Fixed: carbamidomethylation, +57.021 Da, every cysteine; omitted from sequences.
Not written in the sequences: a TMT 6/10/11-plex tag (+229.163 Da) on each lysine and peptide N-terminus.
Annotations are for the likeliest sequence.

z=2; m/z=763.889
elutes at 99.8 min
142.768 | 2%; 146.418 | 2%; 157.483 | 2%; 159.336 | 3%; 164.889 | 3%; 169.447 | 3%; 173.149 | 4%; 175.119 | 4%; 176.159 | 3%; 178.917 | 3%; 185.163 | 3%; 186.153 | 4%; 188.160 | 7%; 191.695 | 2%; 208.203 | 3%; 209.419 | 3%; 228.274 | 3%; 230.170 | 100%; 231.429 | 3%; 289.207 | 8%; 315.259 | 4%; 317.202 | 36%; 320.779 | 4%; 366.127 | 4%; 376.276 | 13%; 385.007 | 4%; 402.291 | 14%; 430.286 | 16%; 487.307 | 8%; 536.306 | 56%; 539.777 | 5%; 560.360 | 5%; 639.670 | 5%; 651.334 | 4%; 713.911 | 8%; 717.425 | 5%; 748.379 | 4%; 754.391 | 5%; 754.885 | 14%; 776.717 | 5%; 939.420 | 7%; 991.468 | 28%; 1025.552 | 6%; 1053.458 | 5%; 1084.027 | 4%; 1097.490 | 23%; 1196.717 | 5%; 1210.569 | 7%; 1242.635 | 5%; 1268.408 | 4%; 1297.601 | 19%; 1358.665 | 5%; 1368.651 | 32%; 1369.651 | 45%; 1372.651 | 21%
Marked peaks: 376.276: y1; 536.306: y2; 651.334: y3; 939.420: y5; 1097.490: y7; 1210.569: y8; 317.202: b1; 430.286: b2; 487.307: b3; 748.379: b5; 991.468: b7; 289.207: a1; 402.291: a2; 754.885: parent-H2O^2; 230.170: intact tag
First choice: SLGTCQDCK
Estimated confidence: 0.99
Mods: only the fixed ones; Matched intensity: 56%; Cleavages seen: 8 of 8; Protein's organism: Homo sapiens; Neutral mass: 1525.763 Da

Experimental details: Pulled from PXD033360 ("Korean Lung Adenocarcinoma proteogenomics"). Sample: Homo sapiens. Experimental condition: material: lung tissue; clinical group: never-smoker lung adenocarcinoma without EGFR or ALK alteration; extract: tryptic peptides, high-pH reversed-phase fraction, global proteome; fraction: 17. Protease: trypsin. Mass spectrometer: Q Exactive. Fragmentation method: HCD.